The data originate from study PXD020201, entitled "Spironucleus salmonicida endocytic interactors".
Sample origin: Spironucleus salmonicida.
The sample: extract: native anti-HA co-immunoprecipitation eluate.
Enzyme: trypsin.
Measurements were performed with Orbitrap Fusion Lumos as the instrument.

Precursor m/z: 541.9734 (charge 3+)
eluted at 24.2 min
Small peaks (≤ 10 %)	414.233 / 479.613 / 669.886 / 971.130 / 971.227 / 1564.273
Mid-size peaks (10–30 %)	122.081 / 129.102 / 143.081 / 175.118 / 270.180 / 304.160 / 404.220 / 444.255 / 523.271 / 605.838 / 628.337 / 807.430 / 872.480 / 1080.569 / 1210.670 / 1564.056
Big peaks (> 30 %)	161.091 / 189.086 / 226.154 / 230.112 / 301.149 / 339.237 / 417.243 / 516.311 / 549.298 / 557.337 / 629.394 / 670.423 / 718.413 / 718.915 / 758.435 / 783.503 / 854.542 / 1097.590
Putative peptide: STPKLPQNELVLER
Assignment confidence: 99%
Close rivals: none
Theoretical neutral mass: 1622.8992 Da | Explained intensity: 60% | Backbone bonds with an ion: 11 of 13 | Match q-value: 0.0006 | Protein match: Spc97 / Spc98 family protein (SS50377_17339, V6LEW3) | Order not fixed by the main ion series: S1-T2, P6-Q7
Fragment annotation:
161.09,a2
175.12,y1
189.09,b2
226.15,internal PK
304.16,y2
339.24,internal PKL
414.23,b4
417.24,y3
516.31,y4
549.30,y9^2+
605.84,y10^2+
629.39,y5
669.89,y11^2+
718.41,y12^2+
718.92,y12^2+ 13C
758.44,y6
872.48,y7
1080.57,y9-NH3
1097.59,y9
1210.67,y10